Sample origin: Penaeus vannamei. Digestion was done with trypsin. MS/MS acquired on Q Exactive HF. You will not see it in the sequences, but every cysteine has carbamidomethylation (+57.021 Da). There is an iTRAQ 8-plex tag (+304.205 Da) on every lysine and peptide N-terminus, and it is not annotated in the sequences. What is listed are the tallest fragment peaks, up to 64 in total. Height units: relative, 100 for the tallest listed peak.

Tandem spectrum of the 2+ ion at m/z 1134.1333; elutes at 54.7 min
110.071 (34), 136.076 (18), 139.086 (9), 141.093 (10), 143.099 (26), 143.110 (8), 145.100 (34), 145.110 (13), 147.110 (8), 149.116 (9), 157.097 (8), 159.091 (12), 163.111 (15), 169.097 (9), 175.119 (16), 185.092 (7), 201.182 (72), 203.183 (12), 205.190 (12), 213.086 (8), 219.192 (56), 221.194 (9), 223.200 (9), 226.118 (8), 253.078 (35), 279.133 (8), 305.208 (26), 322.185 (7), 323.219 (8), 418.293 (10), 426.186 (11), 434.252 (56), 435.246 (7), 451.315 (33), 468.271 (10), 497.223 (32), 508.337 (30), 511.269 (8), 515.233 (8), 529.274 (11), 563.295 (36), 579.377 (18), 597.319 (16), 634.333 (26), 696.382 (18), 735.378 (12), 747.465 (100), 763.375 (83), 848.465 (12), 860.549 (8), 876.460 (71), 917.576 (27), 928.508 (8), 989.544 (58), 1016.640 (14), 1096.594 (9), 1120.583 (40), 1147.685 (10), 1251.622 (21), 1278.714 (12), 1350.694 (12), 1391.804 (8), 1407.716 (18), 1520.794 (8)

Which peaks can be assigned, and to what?
- internal VG, 157.097
- internal PA, 169.097
- b1, 434.252
- y1, 451.315
- y2, 508.337
- b2, 563.295
- y3, 579.377
- b3, 634.333
- a4, 735.378
- y5, 747.465
- b4, 763.375
- a5, 848.465
- y6, 860.549
- b5, 876.460
- y7, 917.576
- b6, 989.544
- y8, 1016.640
- b7, 1120.583
- y9, 1147.685
- b8, 1251.622
- y10, 1278.714
- b9, 1350.694
- y11, 1391.804
- b10, 1407.716
- b11, 1520.794

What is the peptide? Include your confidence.
EEAEIIMMVGLPAAGK (prob. 0.99)

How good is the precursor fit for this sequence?
Calculated m/z: 1134.1336; error: -0.3 ppm.

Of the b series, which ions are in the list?
b1, b2, b3, b4, b5, b6, b7, b8, b9, b10 and b11.